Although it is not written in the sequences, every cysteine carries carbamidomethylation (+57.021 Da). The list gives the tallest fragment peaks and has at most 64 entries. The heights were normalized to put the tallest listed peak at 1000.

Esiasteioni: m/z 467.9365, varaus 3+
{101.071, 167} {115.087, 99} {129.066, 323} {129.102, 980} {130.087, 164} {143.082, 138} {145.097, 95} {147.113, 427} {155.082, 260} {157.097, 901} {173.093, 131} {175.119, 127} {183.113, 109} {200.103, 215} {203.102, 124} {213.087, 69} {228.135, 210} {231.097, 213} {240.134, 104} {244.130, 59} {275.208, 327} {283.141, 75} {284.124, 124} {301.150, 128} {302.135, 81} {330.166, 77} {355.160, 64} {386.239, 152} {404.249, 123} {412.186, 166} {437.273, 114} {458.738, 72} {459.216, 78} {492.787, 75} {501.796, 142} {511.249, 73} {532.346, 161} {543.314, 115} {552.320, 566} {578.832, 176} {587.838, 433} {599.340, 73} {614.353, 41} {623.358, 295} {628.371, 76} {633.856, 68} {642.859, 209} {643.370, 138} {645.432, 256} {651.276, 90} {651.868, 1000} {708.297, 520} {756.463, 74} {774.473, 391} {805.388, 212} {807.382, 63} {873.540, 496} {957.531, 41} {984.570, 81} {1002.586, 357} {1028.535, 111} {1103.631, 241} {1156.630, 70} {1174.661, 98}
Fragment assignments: 101.071 -> int. GA-CO, 115.087 -> int. AA-CO, 129.066 -> int. GA, 129.102 -> a2, 130.087 -> y1-NH3, 143.082 -> int. AA, 145.097 -> int. AT-CO, 147.113 -> y1, 155.082 -> int. AT-H2O, 157.097 -> b2, 173.093 -> int. AT, 200.103 -> int. GAA, 203.102 -> int. TE-CO, 213.087 -> int. TE-H2O, 228.135 -> b3, 231.097 -> int. TE, 244.130 -> int. AAT, 275.208 -> y2, 284.124 -> int. ATE-H2O, 301.150 -> int. GAAT, 302.135 -> int. ATE, 330.166 -> int. TEV, 386.239 -> y3-H2O, 404.249 -> y3, 437.273 -> y7++, 492.787 -> y8-H2O++, 501.796 -> y8++, 511.249 -> b6-H2O, 532.346 -> y4, 543.314 -> y9-H2O++, 552.320 -> y9++, 578.832 -> y10-H2O++, 587.838 -> y10++, 614.353 -> y11-H2O++, 623.358 -> y11++, 642.859 -> y12-H2O++, 645.432 -> y5, 651.868 -> y12++, 756.463 -> y6-H2O, 774.473 -> y6, 873.540 -> y7, 984.570 -> y8-H2O, 1002.586 -> y8, 1103.631 -> y9, 1174.661 -> y10
Peptide call: VGAATEVELKEKK
Assignment confidence: confident
Modified residues: none
Chemical formula: C61H108N16O21
Calculated monoisotopic mass: 1400.7875 Da
Precursor error: +0.1 ppm

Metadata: The sample originates from Frankia alni ACN14a. Conditions of this sample: strain: ACN14a. Proteolytic enzyme: trypsin. Mass spectrometer: Q Exactive.